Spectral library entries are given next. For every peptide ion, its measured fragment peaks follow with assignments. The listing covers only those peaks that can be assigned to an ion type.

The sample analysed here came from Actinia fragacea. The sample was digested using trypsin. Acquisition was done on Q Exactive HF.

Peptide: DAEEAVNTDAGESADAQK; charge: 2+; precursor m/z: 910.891
102.055: 10 imm. E
129.102: 8 y1-H2O
147.112: 12 y1
159.075: 26 a2
187.071: 41 b2
201.086: 20 AE internal
241.081: 9 EE-H2O internal
259.091: 23 EE internal
312.117: 10 AEE-H2O internal
316.112: 58 b3
330.127: 37 AEE internal
346.206: 22 y3
401.165: 8 AEEA internal
427.144: 12 b4-H2O
445.154: 34 b4
461.232: 20 y4
488.196: 9 a5
498.179: 14 b5-H2O
516.190: 70 b5
532.268: 14 y5
615.257: 13 b6
619.300: 34 y6
748.345: 8 y7
805.363: 33 y8
876.400: 38 y9
991.425: 31 y10
1074.460: 8 y11-H2O
1092.471: 41 y11
1188.498: 15 y12-H2O
1189.494: 33 y12-NH3
1206.516: 100 y12
1288.557: 12 y13-NH3
1305.583: 42 y13
1376.623: 22 y14
Conf.: near certain

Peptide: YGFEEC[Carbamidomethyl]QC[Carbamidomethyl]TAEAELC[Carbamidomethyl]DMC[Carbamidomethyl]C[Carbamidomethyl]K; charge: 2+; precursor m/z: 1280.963
120.080: 70 imm. F
221.091: 20 b2
277.116: 28 FE internal
289.094: 25 C[Carbamidomethyl]Q internal
307.142: 45 y2
368.158: 30 b3
463.181: 15 GFEE internal
467.172: 82 y3
469.203: 15 a4
497.199: 27 b4
598.208: 55 y4
626.240: 23 b5
713.240: 60 y5
873.270: 97 y6
986.351: 90 y7
1115.388: 53 y8
1186.426: 100 y9
1228.427: 23 b10-H2O
1315.476: 59 y10
1386.508: 59 y11
1487.543: 50 y12
1647.576: 37 y13
1648.581: 41 y13 13C
1758.622: 18 y14-NH3
1775.627: 20 y14
Conf.: near certain

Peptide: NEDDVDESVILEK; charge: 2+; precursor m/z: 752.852
102.055: 53 imm. E
129.102: 55 y1-H2O
147.112: 51 y1
216.097: 87 a2
226.081: 31 b2-H2O
244.092: 63 b2
389.238: 51 y3
431.175: 29 VDES internal
474.144: 40 b4
502.321: 42 y4
932.490: 100 y8
1261.602: 80 y11
Conf.: near certain

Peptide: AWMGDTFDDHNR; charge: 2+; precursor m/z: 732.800
104.053: 13 imm. M
110.071: 8 imm. H
120.081: 11 imm. F
159.091: 11 imm. W
175.118: 13 y1
230.128: 59 a2
258.123: 100 b2
289.160: 10 y2
426.218: 52 y3
541.244: 27 y4
604.238: 23 y10++
656.271: 11 y5
688.763: 8 y11-NH3++
803.335: 19 y6
904.389: 41 y7
1019.410: 21 y8
1058.424: 7 y9-H2O
1076.437: 70 y9
1207.474: 77 y10
Conf.: near certain

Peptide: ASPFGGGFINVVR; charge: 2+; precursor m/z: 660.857
120.080: 17 imm. F
159.076: 6 b2
175.118: 14 y1
217.133: 52 PF-CO internal
228.133: 6 a3
238.118: 7 b3-H2O
245.127: 20 PF internal
256.128: 8 b3
302.149: 7 PFG internal
487.295: 8 y4
581.818: 34 y11++
600.380: 9 y5
747.446: 7 y6
804.468: 9 y7
861.489: 21 y8
918.510: 100 y9
1065.578: 42 y10
Conf.: near certain